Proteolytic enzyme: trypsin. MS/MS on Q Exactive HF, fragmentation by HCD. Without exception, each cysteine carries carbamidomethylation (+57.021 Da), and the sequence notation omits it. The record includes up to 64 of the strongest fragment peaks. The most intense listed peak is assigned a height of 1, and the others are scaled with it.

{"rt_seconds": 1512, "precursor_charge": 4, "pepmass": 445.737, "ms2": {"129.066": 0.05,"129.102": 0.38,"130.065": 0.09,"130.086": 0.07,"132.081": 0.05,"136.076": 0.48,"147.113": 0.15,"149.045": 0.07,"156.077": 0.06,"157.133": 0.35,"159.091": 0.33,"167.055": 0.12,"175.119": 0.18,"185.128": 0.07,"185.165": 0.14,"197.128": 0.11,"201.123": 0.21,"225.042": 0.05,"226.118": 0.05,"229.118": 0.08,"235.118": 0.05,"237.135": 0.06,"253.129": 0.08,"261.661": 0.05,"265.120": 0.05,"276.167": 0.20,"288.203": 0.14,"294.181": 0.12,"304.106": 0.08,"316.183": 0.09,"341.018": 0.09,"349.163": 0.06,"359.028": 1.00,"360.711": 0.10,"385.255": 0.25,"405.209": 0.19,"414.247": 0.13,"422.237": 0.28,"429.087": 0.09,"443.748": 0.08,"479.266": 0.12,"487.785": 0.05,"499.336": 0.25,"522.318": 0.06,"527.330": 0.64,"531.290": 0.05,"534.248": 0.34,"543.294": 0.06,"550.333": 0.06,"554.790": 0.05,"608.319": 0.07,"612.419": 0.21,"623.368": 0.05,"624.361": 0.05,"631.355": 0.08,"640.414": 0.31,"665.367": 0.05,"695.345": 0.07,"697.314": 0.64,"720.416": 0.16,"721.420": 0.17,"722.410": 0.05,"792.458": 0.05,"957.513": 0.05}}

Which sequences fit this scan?
KVHVHLDGAQSWGAFK
Estimated probability: 99%

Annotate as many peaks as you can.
{"129.10": "y1-H2O", "130.09": "y1-NH3", "147.11": "y1", "159.09": "Imm-W", "201.12": "b5³⁺", "294.18": "y2", "405.21": "y4-NH3", "422.24": "y4", "443.75": "b8²⁺", "479.27": "b9²⁺", "543.29": "b10²⁺", "608.32": "y5", "695.35": "y6", "957.51": "b9"}

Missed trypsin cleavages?
No cut occurred after K1, so the count is 1.

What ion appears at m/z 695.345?
Peak at m/z 695.345, assigned y6: the last 6 residues (SWGAFK), charge 1+.

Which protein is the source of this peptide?
Aminotransferase class V domain-containing protein (PMEA_00034524, A0AAU9Y284, Pocillopora meandrina), residues 241 to 256.

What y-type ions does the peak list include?
y1, y2, y4, y5 and y6.